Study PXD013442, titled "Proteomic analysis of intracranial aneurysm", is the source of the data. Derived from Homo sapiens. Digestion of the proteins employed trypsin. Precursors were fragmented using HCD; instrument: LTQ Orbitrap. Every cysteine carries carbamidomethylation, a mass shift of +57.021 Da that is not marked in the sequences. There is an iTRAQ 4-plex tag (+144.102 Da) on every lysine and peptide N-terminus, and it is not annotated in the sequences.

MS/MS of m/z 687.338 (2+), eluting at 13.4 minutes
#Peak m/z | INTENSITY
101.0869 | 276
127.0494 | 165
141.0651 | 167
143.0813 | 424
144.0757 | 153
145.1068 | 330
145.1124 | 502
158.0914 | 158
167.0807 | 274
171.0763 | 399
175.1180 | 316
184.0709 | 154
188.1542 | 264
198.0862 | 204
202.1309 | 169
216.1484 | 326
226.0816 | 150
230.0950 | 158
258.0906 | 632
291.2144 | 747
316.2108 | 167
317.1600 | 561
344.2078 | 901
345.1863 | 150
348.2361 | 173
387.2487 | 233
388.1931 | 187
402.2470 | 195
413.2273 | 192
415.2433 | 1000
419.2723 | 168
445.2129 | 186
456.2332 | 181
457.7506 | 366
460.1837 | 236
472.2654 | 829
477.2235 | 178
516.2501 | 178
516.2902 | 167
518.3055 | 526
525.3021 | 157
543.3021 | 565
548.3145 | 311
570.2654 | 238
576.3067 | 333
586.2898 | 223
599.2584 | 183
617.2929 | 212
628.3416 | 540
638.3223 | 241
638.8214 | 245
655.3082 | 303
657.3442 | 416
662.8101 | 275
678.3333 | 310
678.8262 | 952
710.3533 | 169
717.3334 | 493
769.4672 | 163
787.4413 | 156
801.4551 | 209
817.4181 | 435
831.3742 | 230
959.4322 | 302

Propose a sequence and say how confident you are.
AQAGANTRPCPS
Estimated probability: 0.99

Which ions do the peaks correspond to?
188.15,a1
216.15,b1
316.21,a2
344.21,b2
387.25,a3
415.24,b3
457.75,b8++
460.18,y4
472.27,b4
543.30,b5
586.29,b10++
599.26,y5-NH3
657.34,b6
678.33,precursor-H2O++
678.83,precursor-NH3++
717.33,y6
831.37,y7
959.43,y9

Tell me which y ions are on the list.
y4, y6, y7 and y9.

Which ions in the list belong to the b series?
b1, b2, b3, b4, b5, b6, b8 and b10.

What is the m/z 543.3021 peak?
It is b5 at m/z 543.3021: the first 5 residues (AQAGA), charge 1+.